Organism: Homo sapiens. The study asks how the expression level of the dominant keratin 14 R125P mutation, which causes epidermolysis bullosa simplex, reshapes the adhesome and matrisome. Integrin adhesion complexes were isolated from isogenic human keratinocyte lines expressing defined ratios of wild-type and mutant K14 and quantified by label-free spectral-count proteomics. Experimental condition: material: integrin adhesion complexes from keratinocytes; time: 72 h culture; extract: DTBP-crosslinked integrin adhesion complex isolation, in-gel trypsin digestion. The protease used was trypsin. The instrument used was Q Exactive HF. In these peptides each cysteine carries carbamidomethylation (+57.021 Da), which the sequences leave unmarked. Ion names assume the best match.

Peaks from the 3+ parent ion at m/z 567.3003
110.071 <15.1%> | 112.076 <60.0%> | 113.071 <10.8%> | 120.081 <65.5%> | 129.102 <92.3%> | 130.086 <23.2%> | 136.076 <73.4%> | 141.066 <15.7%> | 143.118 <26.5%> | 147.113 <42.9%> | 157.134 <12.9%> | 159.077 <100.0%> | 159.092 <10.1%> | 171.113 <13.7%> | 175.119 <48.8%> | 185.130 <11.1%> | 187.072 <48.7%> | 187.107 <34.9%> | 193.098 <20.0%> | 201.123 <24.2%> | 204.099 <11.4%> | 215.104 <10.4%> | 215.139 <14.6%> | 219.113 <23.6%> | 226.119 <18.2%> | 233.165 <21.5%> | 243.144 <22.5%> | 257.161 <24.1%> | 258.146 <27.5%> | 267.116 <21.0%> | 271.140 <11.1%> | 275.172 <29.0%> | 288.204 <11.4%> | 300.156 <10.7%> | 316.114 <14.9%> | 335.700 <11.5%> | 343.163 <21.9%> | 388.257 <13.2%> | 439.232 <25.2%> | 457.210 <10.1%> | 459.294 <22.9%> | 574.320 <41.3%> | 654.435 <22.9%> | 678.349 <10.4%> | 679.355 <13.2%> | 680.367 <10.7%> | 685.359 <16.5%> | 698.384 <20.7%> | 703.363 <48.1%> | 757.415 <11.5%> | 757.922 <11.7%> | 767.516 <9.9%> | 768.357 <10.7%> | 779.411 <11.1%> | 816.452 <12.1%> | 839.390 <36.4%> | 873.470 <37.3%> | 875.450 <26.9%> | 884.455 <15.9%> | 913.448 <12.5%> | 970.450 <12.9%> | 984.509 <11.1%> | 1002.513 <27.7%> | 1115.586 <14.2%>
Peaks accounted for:
* 147.113 = y1 +K
* 275.172 = y2 +Q
* 388.257 = y3 +L
* 459.294 = y4 +A
* 574.320 = y5 +D
* 703.363 = y6 +E
* 816.452 = y7 +L
* 873.470 = y8 +G
* 1002.513 = y9 +E
* 1115.586 = y10 +L
* 757.415 = y13++ +K(fo)NK
* 187.072 = b2 +DA
* 343.163 = b3 +K(fo)
* 457.210 = b4 +N
* 698.384 = b6 +KL
* 884.455 = b8 +EG
* 129.102 = y1-H2O
* 130.086 = y1-NH3
* 257.161 = y2-H2O
* 258.146 = y2-NH3
* 685.359 = y6-H2O
* 984.509 = y9-H2O
* 680.367 = b6-H2O
* 159.077 = a2
* 300.156 = LEG internal
* 316.114 = EDA internal
* 757.922 = y13++ M+1
Suggested sequence: DAK(fo)NKLEGLEDALQK
Confidence: strong, 90%
Lower-ranked matches: nothing close
Monoisotopic mass: 1698.8788 Da | Explained intensity: 48% | Bonds covered: 13 of 14 | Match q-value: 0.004 | Neutral mass: 1698.879 Da